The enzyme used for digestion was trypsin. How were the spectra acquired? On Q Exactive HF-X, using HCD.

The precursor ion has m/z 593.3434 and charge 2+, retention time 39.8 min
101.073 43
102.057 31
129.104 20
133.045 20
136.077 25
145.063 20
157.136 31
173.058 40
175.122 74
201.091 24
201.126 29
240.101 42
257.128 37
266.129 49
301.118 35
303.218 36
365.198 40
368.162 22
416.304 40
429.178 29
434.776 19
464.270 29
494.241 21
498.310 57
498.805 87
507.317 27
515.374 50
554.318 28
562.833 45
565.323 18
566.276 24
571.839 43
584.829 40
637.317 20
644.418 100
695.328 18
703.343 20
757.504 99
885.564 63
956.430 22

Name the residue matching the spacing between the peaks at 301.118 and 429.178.
Here the gap is 128.060, a match for glutamine (Q) with its residue mass of 128.059.

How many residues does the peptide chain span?
It has 9 residues.

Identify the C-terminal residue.
Arginine (R).

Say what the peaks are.
ion	m/z
y1	175.122
y2	303.218
y3	416.304
y4	515.374
y5	644.418
y6	757.504
y7	885.564
y8(2+)	507.317
b1	173.058
b2	301.118
b3	429.178
y7-17(2+)	434.776
y8-18(2+)	498.310
y8-17(2+)	498.805
a1	145.063
precursor-17(2+)	584.829
internal QQ	257.128
immonium Q	101.073
immonium E	102.057

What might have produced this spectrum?
(carb)-EQQLEVIKR
Probability correct: 0.90

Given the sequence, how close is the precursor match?
Since the calculated m/z is 593.3329, the error works out to +17.6 ppm.